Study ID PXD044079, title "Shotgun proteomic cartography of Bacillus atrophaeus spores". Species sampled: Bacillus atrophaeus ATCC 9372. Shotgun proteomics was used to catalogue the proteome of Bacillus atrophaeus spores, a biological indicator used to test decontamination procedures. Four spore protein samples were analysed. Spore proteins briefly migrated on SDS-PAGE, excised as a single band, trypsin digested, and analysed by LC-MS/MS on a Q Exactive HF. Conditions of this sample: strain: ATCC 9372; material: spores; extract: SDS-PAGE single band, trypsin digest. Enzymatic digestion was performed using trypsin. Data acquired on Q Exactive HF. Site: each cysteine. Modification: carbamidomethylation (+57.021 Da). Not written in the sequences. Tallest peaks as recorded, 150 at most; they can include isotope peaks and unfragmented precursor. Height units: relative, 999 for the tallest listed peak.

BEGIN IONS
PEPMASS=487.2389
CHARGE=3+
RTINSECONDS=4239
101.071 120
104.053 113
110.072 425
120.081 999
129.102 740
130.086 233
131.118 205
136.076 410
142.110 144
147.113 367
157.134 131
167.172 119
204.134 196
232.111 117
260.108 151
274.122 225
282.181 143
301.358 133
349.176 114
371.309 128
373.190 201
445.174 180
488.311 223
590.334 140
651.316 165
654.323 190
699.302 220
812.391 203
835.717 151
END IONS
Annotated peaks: 147.113 (y1), 699.302 (y6), 812.391 (y7), 274.122 (b2), 373.190 (b3), 129.102 (y1-18), 130.086 (y1-17), 232.111 (int CV-28), 260.108 (int CV), 101.071 (imm. Q), 110.072 (imm. H), 120.081 (imm. F)
What it could be:
1. LCVFQLGNDEHK (90%)
Mods: only the fixed ones
Calculated monoisotopic mass: 1458.6925 Da
Precursor error: +1.6 ppm
Matched intensity: 58%
Cleavages seen: 5 of 11
Residues whose order the peaks leave open: L1-C2, F4-Q5, G7-H11